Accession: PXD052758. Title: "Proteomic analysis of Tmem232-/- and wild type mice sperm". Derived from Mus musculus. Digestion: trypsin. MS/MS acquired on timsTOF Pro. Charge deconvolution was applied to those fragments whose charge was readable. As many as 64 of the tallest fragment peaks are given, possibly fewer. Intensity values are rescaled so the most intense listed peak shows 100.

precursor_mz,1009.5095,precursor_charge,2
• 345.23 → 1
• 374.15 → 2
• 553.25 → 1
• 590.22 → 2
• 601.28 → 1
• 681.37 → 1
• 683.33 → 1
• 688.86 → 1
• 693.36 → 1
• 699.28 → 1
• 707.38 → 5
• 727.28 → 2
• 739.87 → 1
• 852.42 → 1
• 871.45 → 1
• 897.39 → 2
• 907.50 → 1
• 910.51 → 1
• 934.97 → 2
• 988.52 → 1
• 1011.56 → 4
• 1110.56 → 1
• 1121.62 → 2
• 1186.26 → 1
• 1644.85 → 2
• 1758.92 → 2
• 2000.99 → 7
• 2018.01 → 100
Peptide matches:
1. C(cam)VNSEHGLLTTVAYQLGR 0.90
Monoisotopic mass: 2017.0051 Da
Mass error: -0.3 ppm
Share of listed intensity explained: 82%
Protein: glycerol kinase (Gykl1, Q8C635)
Taxon: Mus musculus
Order taken from the database: C1-V2, S4-E5, G7-L8, L9-T10, T11-V12, A13-Q15, L16-R18
Interpreted peaks:
345.23 → y(3)
374.15 → b(3)
590.22 → b(5)
683.33 → b(13)-NH3²⁺
707.38 → y(6)
727.28 → b(6)
871.45 → y(16)-NH3²⁺
897.39 → b(8)
907.50 → y(8)
1121.62 → y(10)
1644.85 → y(15)
1758.92 → y(16)
2018.01 → prec